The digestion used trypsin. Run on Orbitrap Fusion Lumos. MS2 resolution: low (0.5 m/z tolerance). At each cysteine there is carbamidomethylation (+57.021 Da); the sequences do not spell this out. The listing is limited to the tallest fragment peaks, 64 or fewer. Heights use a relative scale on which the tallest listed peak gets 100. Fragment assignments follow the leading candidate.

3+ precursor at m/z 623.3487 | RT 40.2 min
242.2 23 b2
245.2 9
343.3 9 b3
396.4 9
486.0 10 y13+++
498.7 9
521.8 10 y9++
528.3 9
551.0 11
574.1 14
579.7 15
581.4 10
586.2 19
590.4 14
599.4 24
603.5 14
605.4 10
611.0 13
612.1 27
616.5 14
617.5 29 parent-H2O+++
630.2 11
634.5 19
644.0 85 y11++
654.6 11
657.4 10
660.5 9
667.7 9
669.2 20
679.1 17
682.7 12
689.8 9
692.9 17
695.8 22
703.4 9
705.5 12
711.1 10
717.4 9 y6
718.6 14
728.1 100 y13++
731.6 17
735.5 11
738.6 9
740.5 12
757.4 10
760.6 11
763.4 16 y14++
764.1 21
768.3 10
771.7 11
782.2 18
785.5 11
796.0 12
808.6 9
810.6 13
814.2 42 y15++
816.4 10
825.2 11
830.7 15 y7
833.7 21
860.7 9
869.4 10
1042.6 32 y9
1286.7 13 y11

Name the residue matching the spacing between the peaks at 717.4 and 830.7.
The match is leucine or isoleucine (L/I): gap 113.3, residue mass 113.1.

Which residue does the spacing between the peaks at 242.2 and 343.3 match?
Taking the difference yields 101.1, in agreement with threonine (T), residue mass 101.0.

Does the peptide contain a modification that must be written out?
Yes. Reportable: oxidation on M8.

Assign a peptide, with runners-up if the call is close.
1. LQTAPAPM[+15.9949]PDLKNIKSK [secure]

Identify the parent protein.
Microtubule-associated protein (LOC110082048, A0ABM5GRP7), residues 435 to 451.

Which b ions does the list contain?
b2 and b3.